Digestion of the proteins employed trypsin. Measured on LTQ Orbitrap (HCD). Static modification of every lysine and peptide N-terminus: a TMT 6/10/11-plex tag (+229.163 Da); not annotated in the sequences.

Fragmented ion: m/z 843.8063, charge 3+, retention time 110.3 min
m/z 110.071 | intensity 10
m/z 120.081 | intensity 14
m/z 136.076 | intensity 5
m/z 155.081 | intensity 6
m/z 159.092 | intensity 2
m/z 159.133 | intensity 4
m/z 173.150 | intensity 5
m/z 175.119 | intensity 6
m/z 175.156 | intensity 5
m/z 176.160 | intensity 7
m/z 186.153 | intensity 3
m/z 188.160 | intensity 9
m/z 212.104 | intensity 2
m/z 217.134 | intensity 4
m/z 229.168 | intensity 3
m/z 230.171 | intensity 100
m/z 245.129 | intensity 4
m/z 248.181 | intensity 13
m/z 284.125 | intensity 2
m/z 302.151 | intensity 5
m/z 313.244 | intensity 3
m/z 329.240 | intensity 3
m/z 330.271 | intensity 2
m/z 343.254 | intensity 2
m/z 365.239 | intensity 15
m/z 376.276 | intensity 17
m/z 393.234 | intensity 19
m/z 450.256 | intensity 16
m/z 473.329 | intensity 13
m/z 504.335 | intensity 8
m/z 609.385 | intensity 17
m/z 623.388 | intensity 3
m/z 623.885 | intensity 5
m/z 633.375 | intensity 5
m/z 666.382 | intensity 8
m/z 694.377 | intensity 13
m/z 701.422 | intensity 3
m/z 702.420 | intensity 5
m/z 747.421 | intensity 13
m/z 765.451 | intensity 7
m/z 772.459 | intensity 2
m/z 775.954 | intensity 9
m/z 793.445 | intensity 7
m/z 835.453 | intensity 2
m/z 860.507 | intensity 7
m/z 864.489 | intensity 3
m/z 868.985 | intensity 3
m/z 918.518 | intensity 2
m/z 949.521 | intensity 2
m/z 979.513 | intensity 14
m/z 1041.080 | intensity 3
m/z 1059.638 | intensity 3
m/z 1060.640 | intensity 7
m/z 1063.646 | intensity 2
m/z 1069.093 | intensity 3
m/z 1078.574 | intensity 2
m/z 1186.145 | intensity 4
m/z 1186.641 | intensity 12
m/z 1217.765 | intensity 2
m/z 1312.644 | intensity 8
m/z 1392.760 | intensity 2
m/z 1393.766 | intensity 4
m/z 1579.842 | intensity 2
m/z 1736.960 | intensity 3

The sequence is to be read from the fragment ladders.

Precursor m/z 843.8063 at 3+ works out to 2528.397 Da neutral mass.

y series (read from the C-terminus; start 19.018, water plus a proton):
y1 376.276: +357.258 = K(+229.16)
y2 504.335: +128.059 = Q
y3 633.375: +129.040 = E
y4 747.421: +114.046 = N
y5 860.507: +113.086 = L/I
y6 1217.765: +357.258 = K(+229.16)
y(n) 1736.960: +519.195 = a gap (residues unknown)
Difference between MH+ and the last y ion: 792.44 = a gap (residues unknown)

Take a proton (1.007) as the start and read the b series from the N-terminus:
b1 393.234: +392.227 = Y with the terminal +229.16
b2 450.256: +57.022 = G
b4 694.377: +244.121 = a gap, perhaps F + P, or L/I + M
b5 793.445: +99.068 = V
b6 864.489: +71.044 = A
b7 979.513: +115.024 = D
b(n) 1312.644: +333.131 = a gap, perhaps F + W, or M(+15.99) + W

Putting the steps together: YG(244.121 Da)VAD(333.131 Da)KLNEQK. This is not a full sequence. L stands for leucine or isoleucine, which have the same mass.

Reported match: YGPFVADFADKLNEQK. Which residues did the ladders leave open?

- PF: calculated 244.121, observed 244.121
- FAD: calculated 333.132, observed 333.131
Peptide mass: 2528.388 Da (calculated).

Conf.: 99%
Fragment ions:
ion	m/z
cleaved tag	230.171
b1	393.234
y1	376.276
y6^2	609.385
b2	450.256
a1	365.239
imm. F	120.081
b7	979.513
y4	747.421
b4	694.377
y9^2	775.954
y2	504.335
a4	666.382
b10	1312.644
y5	860.507
b5	793.445
a5	765.451
int GP	155.081
imm. Y	136.076
y3	633.375
int GPF	302.151
y8^2	702.420
int PF	245.129
int PF-CO	217.134
b6	864.489
y15^2	1069.093
y11^2	868.985
y11	1736.960
y6	1217.765
y12^2	918.518
b11^2	835.453